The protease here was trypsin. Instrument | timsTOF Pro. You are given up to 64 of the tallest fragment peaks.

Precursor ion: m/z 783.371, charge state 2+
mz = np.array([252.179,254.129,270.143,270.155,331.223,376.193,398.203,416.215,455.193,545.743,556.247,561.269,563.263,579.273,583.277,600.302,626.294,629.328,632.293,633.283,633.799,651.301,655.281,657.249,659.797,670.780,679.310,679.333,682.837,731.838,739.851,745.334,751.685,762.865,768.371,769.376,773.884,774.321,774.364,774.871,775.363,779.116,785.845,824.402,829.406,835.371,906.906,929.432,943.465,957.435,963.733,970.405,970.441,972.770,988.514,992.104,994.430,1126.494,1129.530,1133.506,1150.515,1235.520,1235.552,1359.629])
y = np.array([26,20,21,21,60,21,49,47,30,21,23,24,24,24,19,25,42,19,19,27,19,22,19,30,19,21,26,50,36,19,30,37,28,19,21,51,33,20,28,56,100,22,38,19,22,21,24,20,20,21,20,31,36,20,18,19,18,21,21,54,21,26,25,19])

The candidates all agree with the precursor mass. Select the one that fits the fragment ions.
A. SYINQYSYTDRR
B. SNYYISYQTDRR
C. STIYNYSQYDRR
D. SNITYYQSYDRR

D, that is, SNITYYQSYDRR. A count of matched b and y ions gives 3 for A, 4 for B, 6 for C and 10 for D.

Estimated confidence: 99%
Peak annotations: y_2 331.22, precursor-NH3++ 774.87, y_8-NH3 1133.51, b_4-H2O 398.20, b_4 416.22, y_9++ 626.29, y_10++ 682.84, y_7-NH3 970.44, y_11++ 739.85, internal YYQ 455.19, precursor-H2O++ 774.36, b_10 1235.52, y_5-NH3 679.31, b_5-H2O 561.27, b_5 579.27, b_8 957.44, y_8 1150.52, a_8 929.43, y_6 824.40